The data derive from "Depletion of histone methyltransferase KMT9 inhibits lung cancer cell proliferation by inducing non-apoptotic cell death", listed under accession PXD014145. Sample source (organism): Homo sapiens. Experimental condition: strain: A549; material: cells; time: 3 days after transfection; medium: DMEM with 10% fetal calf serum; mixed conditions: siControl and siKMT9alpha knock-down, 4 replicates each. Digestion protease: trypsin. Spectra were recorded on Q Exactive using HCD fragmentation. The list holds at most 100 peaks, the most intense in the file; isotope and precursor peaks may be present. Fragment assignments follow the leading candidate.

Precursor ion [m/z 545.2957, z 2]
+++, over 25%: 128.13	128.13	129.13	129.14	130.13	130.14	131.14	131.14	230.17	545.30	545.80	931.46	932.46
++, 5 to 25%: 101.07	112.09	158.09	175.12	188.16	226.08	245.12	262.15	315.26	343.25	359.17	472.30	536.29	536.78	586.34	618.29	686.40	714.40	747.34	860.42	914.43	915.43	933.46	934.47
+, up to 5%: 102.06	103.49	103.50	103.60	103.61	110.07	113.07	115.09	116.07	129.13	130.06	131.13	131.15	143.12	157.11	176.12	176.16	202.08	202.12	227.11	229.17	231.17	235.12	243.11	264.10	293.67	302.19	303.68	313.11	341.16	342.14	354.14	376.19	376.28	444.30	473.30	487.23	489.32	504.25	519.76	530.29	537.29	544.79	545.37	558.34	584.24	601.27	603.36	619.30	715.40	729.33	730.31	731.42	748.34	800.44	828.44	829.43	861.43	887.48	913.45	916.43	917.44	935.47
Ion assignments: 175.12 is y(1); 262.15 is y(2); 376.19 is y(3); 504.25 is y(4); 618.29 is y(5); 747.34 is y(6); 343.25 is b(1); 472.30 is b(2); 586.34 is b(3); 714.40 is b(4); 828.44 is b(5); 157.11 is y(1)-H2O; 158.09 is y(1)-NH3; 245.12 is y(2)-NH3; 359.17 is y(3)-NH3; 487.23 is y(4)-NH3; 601.27 is y(5)-NH3; 729.33 is y(6)-H2O; 730.31 is y(6)-NH3; 315.26 is a(1); 444.30 is a(2); 558.34 is a(3); 686.40 is a(4); 800.44 is a(5); 536.29 is p-H2O++; 536.78 is p-NH3++; 545.30 is p++; 202.08 is int(NS); 243.11 is int(NQ); 101.07 is immonium Q; 102.06 is immonium E; 112.09 is immonium R-NH3; 230.17 is cleaved tag; 128.13 is reporter; 128.13 is reporter; 129.13 is reporter; 129.13 is reporter; 129.14 is reporter; 130.13 is reporter; 130.14 is reporter; 131.13 is reporter; 131.14 is reporter; 131.14 is reporter; 131.15 is reporter; 176.12 is y(1) 13C; 231.17 is cleaved tag 13C; 473.30 is b(2) 13C; 537.29 is p-NH3++ 13C; 545.80 is p++ 13C; 619.30 is y(5) 13C; 715.40 is b(4) 13C; 748.34 is y(6) 13C; 829.43 is b(5) 13C
Best match: (+229.16)-IENQNSR
P(correct): 99%
Formula: C41[13C]4H77N14[15N]O16
Monoisotopic mass: 1088.5777 Da
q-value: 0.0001
Source protein: Histone deacetylase 3 (HDAC3, O15379)
Residues: 346-352
Taxon: Homo sapiens